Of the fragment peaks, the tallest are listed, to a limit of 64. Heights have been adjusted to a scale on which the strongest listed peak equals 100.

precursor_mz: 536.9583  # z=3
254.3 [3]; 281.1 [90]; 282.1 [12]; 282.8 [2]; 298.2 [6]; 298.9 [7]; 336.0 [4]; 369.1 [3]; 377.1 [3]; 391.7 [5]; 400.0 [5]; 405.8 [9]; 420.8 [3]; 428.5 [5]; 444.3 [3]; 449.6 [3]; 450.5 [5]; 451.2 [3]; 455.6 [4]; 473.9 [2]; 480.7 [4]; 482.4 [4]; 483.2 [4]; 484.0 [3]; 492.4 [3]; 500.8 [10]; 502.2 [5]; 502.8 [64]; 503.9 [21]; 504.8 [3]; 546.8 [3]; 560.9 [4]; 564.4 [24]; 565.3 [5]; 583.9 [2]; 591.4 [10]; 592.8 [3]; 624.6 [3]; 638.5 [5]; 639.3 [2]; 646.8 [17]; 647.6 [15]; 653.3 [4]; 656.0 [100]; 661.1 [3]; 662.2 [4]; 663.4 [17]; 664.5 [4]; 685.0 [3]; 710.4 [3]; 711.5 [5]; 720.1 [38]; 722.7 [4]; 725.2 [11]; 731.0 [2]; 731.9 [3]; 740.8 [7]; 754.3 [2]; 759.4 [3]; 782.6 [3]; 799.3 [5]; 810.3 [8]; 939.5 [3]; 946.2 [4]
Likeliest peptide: [+57.0215]-LKENQEFVNFRK
Confidence: 80%
Neutral mass: 1607.853 Da
Peak assignments:
405.8,y6^2+
450.5,y3
564.4,y4
565.3,y4 M+1
591.4,y9^2+
646.8,y10-H2O^2+
656.0,y10^2+
663.4,y5
664.5,y5 M+1
720.1,y11^2+
799.3,b6
939.5,y7

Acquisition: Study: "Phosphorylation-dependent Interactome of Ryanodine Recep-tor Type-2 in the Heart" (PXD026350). This sample is of Mus musculus origin. Sample conditions: material: heart ventricle lysate. The peptides come from proteins digested with trypsin. Instrument and fragmentation method: LTQ Orbitrap Discovery, CID. Fragments were measured at unit resolution, so match them within 0.5 m/z.